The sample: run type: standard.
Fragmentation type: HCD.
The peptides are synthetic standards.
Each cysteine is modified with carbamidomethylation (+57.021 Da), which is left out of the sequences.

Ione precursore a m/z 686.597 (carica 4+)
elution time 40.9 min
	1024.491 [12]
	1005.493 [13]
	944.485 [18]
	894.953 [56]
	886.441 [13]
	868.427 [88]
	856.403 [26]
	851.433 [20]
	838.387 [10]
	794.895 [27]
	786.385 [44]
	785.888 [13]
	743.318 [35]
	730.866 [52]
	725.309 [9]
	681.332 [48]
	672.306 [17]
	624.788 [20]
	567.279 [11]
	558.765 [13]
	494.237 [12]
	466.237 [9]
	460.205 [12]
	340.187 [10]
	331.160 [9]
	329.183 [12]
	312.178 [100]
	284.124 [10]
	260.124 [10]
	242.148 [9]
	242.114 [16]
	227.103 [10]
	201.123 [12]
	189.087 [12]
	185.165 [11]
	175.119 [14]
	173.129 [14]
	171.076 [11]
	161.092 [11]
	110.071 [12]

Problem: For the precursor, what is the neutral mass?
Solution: 2742.359 Da, i.e. (m/z − 1.00728) × 4.

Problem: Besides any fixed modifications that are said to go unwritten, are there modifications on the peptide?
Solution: No.

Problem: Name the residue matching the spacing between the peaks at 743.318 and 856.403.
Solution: Gap of 113.085 observed, consistent with residue mass 113.084 for leucine or isoleucine (L/I).

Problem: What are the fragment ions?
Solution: y1 +R 175.119, y2 +H 312.178, y6 672.306, y8 +PV 868.427, y9 +H 1005.493, y10^2 +Q 567.279, y11^2 +D 624.788, y12^2 +L 681.332, y13^2 +V 730.866, y14^2 +Q 794.895, y15^2 +L 851.433, y16^2 +S 894.953, y17^2 +V 944.485, b2 +TS 189.087, b3 +A 260.124, b4 +A 331.160, b5 +E 460.205, b8 +GPE 743.318, b9 +L 856.403, y9-18^2 494.237, y10-17^2 558.765, y14-18^2 785.888, y14-17^2 786.385, y16-17^2 886.441, b2-18 171.076, b3-18 242.114, b8-18 725.309, b9-18 838.387, b11-18 1024.491, a2 161.092, int. SL-28 173.129, int. SL 201.123, int. PE 227.103, int. LQ 242.148, int. EGP 284.124, int. SLQ 329.183, int. PEL 340.187, imm H 110.071

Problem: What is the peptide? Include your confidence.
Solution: {"TSAAEGPELVSLQVLDQHPVGTSDHR": "99%"}

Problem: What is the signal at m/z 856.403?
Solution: The signal at m/z 856.403 is annotated b9: the first 9 residues (TSAAEGPEL), charge 1+.

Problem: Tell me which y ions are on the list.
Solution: y1, y2, y6, y8, y9, y10, y11, y12, y13, y14, y15, y16 and y17.

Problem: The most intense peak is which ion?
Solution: m/z 312.178, ion y2, the last 2 residues (HR), charge 1+.

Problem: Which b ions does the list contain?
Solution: b2, b3, b4, b5, b8 and b9.